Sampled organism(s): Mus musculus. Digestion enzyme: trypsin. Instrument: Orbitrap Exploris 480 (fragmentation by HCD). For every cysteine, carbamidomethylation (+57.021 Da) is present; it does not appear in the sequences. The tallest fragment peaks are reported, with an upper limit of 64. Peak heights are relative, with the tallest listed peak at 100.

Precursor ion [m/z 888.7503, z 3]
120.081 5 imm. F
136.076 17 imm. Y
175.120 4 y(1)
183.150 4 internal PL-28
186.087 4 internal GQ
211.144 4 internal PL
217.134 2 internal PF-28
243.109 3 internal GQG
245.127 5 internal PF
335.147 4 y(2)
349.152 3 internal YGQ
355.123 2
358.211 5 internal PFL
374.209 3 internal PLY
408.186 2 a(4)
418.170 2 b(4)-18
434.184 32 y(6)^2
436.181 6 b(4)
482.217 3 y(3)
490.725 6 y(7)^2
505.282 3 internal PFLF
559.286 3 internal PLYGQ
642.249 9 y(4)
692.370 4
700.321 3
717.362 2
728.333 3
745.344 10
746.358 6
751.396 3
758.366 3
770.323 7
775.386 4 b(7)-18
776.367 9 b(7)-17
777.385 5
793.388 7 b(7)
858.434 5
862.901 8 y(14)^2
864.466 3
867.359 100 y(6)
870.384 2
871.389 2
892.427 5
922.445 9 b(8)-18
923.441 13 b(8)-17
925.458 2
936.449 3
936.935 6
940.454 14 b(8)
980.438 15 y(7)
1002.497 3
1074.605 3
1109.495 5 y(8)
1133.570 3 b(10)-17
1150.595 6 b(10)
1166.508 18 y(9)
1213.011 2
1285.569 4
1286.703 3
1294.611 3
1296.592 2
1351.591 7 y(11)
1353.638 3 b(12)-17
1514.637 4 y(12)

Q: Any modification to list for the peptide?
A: No, there is none to report.

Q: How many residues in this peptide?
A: It contains 22 residues.

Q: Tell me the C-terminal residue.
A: Arginine, i.e. R.

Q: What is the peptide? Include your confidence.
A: YGNTPFLFPLYGQGELPQCFCR (confidence 0.99)

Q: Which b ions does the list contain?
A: b4, b7, b8 and b10.

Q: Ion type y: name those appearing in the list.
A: y1, y2, y3, y4, y6, y7, y8, y9, y11, y12 and y14.

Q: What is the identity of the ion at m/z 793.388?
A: You are looking at b(7) at m/z 793.388, which corresponds to the first 7 residues (YGNTPFL), charge 1+.